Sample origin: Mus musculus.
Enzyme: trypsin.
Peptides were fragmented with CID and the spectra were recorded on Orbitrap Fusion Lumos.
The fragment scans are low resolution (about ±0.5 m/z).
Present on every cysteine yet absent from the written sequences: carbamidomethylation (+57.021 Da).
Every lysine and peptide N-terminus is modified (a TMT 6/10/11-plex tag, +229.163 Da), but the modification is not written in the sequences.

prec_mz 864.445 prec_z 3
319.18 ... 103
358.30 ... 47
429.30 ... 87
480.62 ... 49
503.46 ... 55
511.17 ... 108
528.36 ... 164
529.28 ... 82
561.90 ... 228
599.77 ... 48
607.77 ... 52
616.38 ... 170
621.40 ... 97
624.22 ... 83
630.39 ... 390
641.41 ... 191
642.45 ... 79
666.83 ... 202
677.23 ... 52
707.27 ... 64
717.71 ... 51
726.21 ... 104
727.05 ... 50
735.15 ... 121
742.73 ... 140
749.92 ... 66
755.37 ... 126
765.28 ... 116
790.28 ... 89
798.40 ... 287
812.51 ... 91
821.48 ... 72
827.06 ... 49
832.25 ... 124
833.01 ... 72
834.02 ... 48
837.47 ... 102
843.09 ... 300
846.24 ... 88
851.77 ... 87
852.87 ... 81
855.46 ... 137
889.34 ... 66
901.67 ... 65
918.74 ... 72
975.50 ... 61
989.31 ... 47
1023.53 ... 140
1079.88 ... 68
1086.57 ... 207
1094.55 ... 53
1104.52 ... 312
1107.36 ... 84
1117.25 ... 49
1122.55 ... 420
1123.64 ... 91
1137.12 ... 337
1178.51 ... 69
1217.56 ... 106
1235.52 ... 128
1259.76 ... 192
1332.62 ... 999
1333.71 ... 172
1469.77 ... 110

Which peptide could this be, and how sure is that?
QAVINGPNVHPGASMVINEDGSR (0.99)

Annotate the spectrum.
y3+ 319.18
b1+ 358.30
b2+ 429.30
b3+ 528.36
y16+++ or b9++ 561.90
b10++ 630.39
b4+ 641.41
b4+ isotope 642.45
y13++ 666.83
y6+ 677.23
b12++ 707.27
y14++ 735.15
b13++ 742.73
b5+ 755.37
y7+ 790.28
b6+ 812.51
b15-H2O++ 843.09
b15++ 851.77
y8+ 889.34
b16++ 901.67
b8+ 1023.53
a9+ 1094.55
y10+ 1107.36
b9+ 1122.55
b9+ isotope 1123.64
b20++ 1137.12
y11+ 1178.51
y12-H2O+ 1217.56
y12+ 1235.52
b10+ 1259.76
y13+ 1332.62
y13+ isotope 1333.71
y14+ 1469.77

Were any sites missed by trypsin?
The peptide contains none.

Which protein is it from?
DNA-directed RNA polymerase I subunit RPA1 (Polr1a, O35134), residues 489 to 511.

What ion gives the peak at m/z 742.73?
The peak at m/z 742.73 is the ion b13++, which here means the first 13 residues (QAVINGPNVHPGA), charge 2+.